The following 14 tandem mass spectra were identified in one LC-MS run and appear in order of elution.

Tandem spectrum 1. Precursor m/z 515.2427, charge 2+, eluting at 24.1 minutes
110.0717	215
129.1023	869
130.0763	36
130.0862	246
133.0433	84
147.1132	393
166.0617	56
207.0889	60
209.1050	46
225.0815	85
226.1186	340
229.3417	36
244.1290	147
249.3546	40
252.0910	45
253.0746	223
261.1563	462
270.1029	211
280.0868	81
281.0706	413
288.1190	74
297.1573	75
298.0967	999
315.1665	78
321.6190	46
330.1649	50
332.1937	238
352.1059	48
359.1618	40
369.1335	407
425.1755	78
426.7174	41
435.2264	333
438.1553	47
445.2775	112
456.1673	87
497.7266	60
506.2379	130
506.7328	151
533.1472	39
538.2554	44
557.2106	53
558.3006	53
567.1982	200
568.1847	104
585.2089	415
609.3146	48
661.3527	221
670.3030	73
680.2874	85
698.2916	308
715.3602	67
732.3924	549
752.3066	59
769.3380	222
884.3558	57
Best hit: C[+57.0215]HASEIANK
Match probability: 0.99
Elemental formula: C41H68N14O15S
Precursor error: -0.1 ppm
Assignments:
298.0967 b2
129.1023 y1-H2O
732.3924 y7
261.1563 y2
585.2089 b5
369.1335 b3
147.1132 y1
435.2264 y8++
698.2916 b6
130.0862 y1-NH3
332.1937 y3
769.3380 b7
661.3527 y6
110.0717 H immonium
270.1029 a2
567.1982 b5-H2O
506.7328 precursor-NH3++
244.1290 y2-NH3
506.2379 precursor-H2O++
445.2775 y4
456.1673 b4
680.2874 b6-H2O
133.0433 a1
280.0868 b2-H2O
425.1755 HASE internal
315.1665 y3-NH3
288.1190 ASE internal
670.3030 a6
715.3602 y7-NH3
557.2106 a5
330.1649 SEI internal
438.1553 b4-H2O
209.1050 HA internal
426.7174 y8-NH3++

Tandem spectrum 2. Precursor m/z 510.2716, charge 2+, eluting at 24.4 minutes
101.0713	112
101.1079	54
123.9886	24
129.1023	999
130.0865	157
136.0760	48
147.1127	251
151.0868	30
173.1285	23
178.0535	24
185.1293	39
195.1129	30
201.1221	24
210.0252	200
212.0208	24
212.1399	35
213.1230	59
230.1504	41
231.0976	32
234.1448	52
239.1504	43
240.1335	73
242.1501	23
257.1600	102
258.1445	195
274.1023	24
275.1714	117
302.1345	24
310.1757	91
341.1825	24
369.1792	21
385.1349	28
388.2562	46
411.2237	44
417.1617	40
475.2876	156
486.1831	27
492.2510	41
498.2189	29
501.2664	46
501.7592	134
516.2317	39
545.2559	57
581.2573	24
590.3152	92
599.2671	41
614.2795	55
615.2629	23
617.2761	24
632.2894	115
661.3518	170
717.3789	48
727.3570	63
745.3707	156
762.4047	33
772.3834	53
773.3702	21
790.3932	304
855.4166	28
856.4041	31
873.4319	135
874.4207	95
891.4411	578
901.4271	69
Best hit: KTEADSLQK
Match probability: 0.99
Elemental formula: C42H74N12O17
Precursor error: -0.8 ppm
Assignments:
129.1023 y1-H2O
891.4411 y8
790.3932 y7
147.1127 y1
258.1445 y2-NH3
661.3518 y6
130.0865 y1-NH3
475.2876 y4
745.3707 b7
873.4319 b8
501.7592 precursor-NH3++
275.1714 y2
632.2894 b6
101.0713 Q immonium
257.1600 y2-H2O
874.4207 y8-NH3
590.3152 y5
727.3570 b7-H2O
213.1230 b2-NH3
545.2559 b5
614.2795 b6-H2O
101.1079 a1
772.3834 y7-H2O
717.3789 a7
388.2562 y3
501.2664 precursor-H2O++
230.1504 b2
417.1617 TEAD internal
212.1399 b2-H2O
231.0976 TE internal
856.4041 b8-NH3
855.4166 b8-H2O
274.1023 ADS internal
341.1825 b3-H2O
201.1221 SL internal
302.1345 TEA internal
615.2629 b6-NH3
242.1501 LQ internal
173.1285 SL-CO internal
773.3702 y7-NH3

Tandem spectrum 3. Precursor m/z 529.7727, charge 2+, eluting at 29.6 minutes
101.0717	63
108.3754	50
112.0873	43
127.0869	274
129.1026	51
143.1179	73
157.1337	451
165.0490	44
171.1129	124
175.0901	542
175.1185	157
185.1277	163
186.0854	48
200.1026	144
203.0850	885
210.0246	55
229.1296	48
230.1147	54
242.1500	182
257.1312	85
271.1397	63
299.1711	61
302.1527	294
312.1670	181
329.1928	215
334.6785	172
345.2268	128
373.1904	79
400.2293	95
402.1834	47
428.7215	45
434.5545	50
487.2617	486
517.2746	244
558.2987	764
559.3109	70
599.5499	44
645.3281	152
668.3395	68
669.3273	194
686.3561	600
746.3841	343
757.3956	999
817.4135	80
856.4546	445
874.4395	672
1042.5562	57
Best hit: AMVAQASAPGR
Match probability: 0.99
Elemental formula: C43H75N15O14S
Precursor error: -2.8 ppm
Assignments:
757.3956 y8
203.0850 b2
558.2987 y6
686.3561 y7
175.0901 a2
487.2617 y5
856.4546 y9
302.1527 b3
329.1928 y3
669.3273 y7-NH3
312.1670 y3-NH3
334.6785 y7-H2O++
175.1185 y1
200.1026 AQ internal
171.1129 VA internal
400.2293 y4
373.1904 b4
143.1179 VA-CO internal
101.0717 Q immonium
271.1397 y6-NH3++
299.1711 VAQ internal
230.1147 ASA internal
112.0873 R-NH3 immonium
Looks chimeric with: ALGATQGDVAR, 2+, precursor 529.78. Ions: b2 185.1277, b3 242.1500, y3 345.2268, y5 517.2746, y6 645.3281, y8 817.4135, y9 874.4395

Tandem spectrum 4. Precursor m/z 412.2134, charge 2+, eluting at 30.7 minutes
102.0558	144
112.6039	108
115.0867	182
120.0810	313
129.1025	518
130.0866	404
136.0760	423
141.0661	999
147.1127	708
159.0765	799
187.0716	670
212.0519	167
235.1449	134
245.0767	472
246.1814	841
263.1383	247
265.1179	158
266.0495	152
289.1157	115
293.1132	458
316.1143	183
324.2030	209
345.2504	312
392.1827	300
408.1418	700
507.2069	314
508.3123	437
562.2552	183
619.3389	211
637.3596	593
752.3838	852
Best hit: ADEYVVK
Match probability: 0.99
Elemental formula: C37H58N8O13
Precursor error: -0.1 ppm
Assignments:
752.3838 y6
246.1814 y2
159.0765 a2
147.1127 y1
408.1418 DEY internal
187.0716 b2
637.3596 y5
129.1025 y1-H2O
245.0767 DE internal
293.1132 EY internal
508.3123 y4
136.0760 Y immonium
130.0866 y1-NH3
507.2069 DEYV internal
345.2504 y3
392.1827 EYV internal
263.1383 YV internal
316.1143 b3
265.1179 EY-CO internal
102.0558 E immonium
235.1449 YV-CO internal

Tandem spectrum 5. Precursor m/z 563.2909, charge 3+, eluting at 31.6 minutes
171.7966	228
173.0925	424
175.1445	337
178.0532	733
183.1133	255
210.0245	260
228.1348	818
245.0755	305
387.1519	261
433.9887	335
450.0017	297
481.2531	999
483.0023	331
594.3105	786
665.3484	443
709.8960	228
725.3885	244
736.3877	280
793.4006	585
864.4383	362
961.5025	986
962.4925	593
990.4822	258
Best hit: GAVLAADEPAGAAPQHGR
Match probability: 0.90
Elemental formula: C71H114N24O24
Precursor error: +4.2 ppm
Assignments:
481.2531 y10++
961.5025 y10
228.1348 b3
594.3105 y5
793.4006 y8
665.3484 y6
864.4383 y9
245.0755 DE internal
736.3877 y7
387.1519 AADE internal

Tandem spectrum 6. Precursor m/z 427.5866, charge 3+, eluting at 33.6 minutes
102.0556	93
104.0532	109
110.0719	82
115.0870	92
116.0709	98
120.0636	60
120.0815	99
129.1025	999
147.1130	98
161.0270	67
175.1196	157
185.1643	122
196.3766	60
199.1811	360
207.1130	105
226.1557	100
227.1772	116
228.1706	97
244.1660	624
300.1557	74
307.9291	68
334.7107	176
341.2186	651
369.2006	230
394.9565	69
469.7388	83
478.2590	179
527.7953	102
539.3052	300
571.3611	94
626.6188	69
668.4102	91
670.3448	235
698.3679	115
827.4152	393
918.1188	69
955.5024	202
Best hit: IIVKEEVEPPK
Match probability: 0.99
Elemental formula: C59H101N13O18
Precursor error: -0.6 ppm
Assignments:
129.1025 y1-H2O
341.2186 y3
244.1660 y2
827.4152 y7
199.1811 a2
955.5024 y8
478.2590 y8++
227.1772 b2
698.3679 y6
527.7953 y9++
226.1557 y2-H2O
147.1130 y1
228.1706 VK internal
102.0556 E immonium

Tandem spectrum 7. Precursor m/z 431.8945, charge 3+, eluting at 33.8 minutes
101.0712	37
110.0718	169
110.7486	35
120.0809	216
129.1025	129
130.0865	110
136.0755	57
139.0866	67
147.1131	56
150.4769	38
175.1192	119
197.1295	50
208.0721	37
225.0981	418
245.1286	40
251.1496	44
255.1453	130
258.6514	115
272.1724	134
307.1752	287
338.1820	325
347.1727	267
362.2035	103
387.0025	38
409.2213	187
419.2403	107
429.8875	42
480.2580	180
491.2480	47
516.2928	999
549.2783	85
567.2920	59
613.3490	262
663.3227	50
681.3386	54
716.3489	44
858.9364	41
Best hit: SHLAASNPPFPR
Match probability: 0.99
Elemental formula: C58H88N18O16
Precursor error: -0.7 ppm
Assignments:
516.2928 y4
225.0981 b2
338.1820 b3
307.1752 y5++
613.3490 y5
120.0809 F immonium
409.2213 b4
480.2580 b5
110.0718 H immonium
272.1724 y2
255.1453 y2-NH3
175.1192 y1
258.6514 y4++
419.2403 y3
549.2783 b6-H2O
567.2920 b6
681.3386 b7
663.3227 b7-H2O
251.1496 HL internal
245.1286 PF internal

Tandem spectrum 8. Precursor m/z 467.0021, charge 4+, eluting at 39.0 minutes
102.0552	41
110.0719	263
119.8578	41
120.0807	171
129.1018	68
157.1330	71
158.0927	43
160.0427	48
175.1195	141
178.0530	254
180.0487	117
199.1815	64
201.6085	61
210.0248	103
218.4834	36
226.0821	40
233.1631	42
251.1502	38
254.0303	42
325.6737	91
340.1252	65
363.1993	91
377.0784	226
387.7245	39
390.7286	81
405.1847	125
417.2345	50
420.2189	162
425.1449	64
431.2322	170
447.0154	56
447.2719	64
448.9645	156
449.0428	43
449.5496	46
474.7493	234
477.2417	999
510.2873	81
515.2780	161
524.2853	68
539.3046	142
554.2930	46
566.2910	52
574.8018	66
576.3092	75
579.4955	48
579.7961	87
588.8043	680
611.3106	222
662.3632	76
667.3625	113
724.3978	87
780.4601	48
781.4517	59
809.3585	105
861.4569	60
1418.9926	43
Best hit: LRPEDIHSVEIVGGSTR
Match probability: 0.99
Elemental formula: C79H133N25O27
Precursor error: -0.5 ppm
Assignments:
477.2417 y5
588.8043 b10++
110.0719 H immonium
474.7493 b8++
611.3106 b5
431.2322 b7++
420.2189 y4
515.2780 b9-H2O++
175.1195 y1
363.1993 y3
579.7961 b10-H2O++
724.3978 b6
576.3092 y6
524.2853 b9++
201.6085 y4-H2O++
861.4569 b7
158.0927 y1-NH3
102.0552 E immonium
251.1502 IH internal

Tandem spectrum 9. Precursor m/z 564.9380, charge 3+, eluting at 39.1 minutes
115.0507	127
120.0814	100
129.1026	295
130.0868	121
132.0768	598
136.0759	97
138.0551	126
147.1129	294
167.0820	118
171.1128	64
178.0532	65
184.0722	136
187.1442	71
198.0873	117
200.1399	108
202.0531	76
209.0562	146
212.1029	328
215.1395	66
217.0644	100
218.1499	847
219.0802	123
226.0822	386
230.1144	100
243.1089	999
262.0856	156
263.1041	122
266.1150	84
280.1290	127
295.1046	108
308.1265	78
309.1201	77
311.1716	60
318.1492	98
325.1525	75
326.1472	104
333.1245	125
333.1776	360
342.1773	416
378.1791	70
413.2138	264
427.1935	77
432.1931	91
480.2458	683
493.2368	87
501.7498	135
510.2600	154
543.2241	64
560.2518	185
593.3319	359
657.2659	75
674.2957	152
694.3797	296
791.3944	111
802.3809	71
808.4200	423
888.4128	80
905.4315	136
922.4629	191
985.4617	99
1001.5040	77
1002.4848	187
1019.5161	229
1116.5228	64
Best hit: NQVAM[+15.9949]NPNNTIFDAK
Match probability: 0.99
Elemental formula: C71H113N21O25S
Precursor error: -0.9 ppm
Assignments:
243.1089 b2
218.1499 y2
480.2458 y4
808.4200 y7
342.1773 b3
226.0822 b2-NH3
333.1776 y3
593.3319 y5
212.1029 NP internal
694.3797 y6
129.1026 y1-H2O
147.1129 y1
413.2138 b4
1019.5161 y9
922.4629 y8
1002.4848 y9-NH3
560.2518 b5
262.0856 M[+15.9949]N internal
510.2600 y9++
674.2957 b6
905.4315 y8-NH3
501.7498 y9-NH3++
333.1245 AM[+15.9949]N internal
219.0802 AM[+15.9949] internal
263.1041 FD internal
130.0868 y1-NH3
791.3944 y7-NH3
200.1399 y2-H2O
326.1472 NPN internal
120.0814 F immonium
318.1492 VAM[+15.9949] internal
432.1931 VAM[+15.9949]N internal
427.1935 PNNT internal
1001.5040 y9-H2O
657.2659 b6-NH3
325.1525 b3-NH3
187.1442 TI-CO internal
215.1395 TI internal
543.2241 b5-NH3
1116.5228 y10-NH3
171.1128 VA internal

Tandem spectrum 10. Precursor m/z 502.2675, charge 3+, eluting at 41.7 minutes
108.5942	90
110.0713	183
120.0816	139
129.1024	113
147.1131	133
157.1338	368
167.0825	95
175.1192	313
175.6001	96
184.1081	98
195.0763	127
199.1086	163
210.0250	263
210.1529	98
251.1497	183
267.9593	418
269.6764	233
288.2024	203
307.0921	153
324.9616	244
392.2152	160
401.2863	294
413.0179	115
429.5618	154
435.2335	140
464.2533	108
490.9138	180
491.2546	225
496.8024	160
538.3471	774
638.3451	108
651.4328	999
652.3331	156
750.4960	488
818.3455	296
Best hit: NPEGDNQVLHILR
Match probability: 0.99
Elemental formula: C64H105N21O21
Precursor error: +0.9 ppm
Assignments:
651.4328 y5
538.3471 y4
750.4960 y6
175.1192 y1
401.2863 y3
269.6764 y4++
288.2024 y2
110.0713 H immonium
251.1497 LH internal
496.8024 y8++
195.0763 b2-NH3
464.2533 y12+++
638.3451 y11-H2O++
184.1081 a2

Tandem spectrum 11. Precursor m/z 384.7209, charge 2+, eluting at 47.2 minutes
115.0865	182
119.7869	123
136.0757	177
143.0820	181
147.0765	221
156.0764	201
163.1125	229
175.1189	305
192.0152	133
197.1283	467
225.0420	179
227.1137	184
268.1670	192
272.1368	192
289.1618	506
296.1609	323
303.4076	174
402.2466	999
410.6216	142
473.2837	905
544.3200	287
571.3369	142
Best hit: [-17.0265]-QLAALNR
Match probability: 0.99
Elemental formula: C33H57N11O10
Precursor error: -2.3 ppm
Assignments:
402.2466 y3
473.2837 y4
289.1618 y2
197.1283 a2
296.1609 b3
175.1189 y1
544.3200 y5
268.1670 a3
272.1368 y2-NH3
115.0865 AA-CO internal
143.0820 AA internal

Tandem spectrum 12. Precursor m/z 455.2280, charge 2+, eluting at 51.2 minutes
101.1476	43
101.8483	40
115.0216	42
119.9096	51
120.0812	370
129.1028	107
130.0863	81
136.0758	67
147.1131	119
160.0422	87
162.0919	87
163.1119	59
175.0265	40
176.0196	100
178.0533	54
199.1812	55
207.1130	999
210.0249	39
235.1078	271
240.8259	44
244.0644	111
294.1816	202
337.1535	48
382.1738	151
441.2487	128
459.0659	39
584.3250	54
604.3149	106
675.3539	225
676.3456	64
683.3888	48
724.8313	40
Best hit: SFAYFFK
Match probability: 0.99
Elemental formula: C48H60N8O10
Precursor error: -2.0 ppm
Assignments:
207.1130 a2
120.0812 F immonium
235.1078 b2
675.3539 y5
294.1816 y2
382.1738 FAY internal
441.2487 y3
147.1131 y1
129.1028 y1-H2O
604.3149 y4
130.0863 y1-NH3
136.0758 Y immonium

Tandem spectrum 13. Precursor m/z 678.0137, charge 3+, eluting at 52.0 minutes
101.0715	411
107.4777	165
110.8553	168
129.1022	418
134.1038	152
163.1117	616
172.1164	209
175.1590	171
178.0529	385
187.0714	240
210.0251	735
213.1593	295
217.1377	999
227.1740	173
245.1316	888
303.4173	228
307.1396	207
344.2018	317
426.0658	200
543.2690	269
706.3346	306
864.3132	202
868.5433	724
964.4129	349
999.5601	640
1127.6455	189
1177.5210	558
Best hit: MLVLLGEVGGVEEYHVC[+57.0215]K
Match probability: 0.90
Elemental formula: C90H146N22O27S2
Precursor error: +1.2 ppm
Assignments:
217.1377 a2
245.1316 b2
1177.5210 y10
129.1022 y1-H2O
964.4129 y7
344.2018 b3
706.3346 y5
543.2690 y4
307.1396 y2

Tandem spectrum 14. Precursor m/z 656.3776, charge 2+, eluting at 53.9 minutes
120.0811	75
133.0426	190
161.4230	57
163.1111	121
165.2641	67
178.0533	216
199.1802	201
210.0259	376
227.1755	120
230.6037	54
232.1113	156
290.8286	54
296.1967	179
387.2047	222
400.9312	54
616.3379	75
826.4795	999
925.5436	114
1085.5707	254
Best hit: LLC[+57.0215]VPLLQAER
Match probability: 0.90
Elemental formula: C58H102N16O16S
Precursor error: +2.0 ppm
Assignments:
826.4795 y7
1085.5707 y9
387.2047 b3
199.1802 a2
133.0426 C(cam) immonium
227.1755 b2
925.5436 y8
616.3379 y5

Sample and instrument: Digestion of the proteins employed trypsin. Peptides were fragmented with HCD and the spectra were recorded on Q Exactive.